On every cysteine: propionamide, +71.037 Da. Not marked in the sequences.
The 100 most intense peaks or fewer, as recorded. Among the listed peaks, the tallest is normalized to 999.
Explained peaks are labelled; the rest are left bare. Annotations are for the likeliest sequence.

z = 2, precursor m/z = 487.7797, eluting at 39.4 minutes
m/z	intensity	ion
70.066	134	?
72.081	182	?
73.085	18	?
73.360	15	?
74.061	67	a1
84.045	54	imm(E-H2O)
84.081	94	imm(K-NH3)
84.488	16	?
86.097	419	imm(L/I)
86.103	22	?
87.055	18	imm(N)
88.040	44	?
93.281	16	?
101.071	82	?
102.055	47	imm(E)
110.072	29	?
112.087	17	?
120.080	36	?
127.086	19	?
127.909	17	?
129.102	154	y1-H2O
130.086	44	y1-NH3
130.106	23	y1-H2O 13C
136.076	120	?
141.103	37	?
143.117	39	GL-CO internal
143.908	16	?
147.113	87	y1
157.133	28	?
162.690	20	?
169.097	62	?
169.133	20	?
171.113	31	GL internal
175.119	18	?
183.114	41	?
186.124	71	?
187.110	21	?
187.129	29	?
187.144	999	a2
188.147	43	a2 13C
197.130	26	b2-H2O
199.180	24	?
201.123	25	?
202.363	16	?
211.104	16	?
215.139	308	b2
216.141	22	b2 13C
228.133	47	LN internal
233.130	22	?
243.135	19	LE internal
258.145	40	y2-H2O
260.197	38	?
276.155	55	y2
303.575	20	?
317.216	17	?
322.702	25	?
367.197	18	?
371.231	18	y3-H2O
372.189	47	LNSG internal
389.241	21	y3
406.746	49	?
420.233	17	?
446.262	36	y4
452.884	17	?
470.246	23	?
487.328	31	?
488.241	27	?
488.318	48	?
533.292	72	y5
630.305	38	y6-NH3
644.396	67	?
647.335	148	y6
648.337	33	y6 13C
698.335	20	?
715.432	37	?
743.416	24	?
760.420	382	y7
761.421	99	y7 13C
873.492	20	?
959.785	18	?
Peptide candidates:
#1 TLLNSGLEK (prob. 99%)
Elemental formula: C42H75N11O15
Cleavages seen: 7 of 8
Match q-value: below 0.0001
Stretches of unproven order: T1-L2

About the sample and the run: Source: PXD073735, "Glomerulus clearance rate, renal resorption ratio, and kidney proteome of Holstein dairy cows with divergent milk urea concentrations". The analysed material came from Bos taurus. Sample details: strain: German Holstein; material: kidney cortex and medulla; medium: total mixed ration, 15% crude protein. Protein cleavage by trypsin. The measurements were made on Q Exactive HF.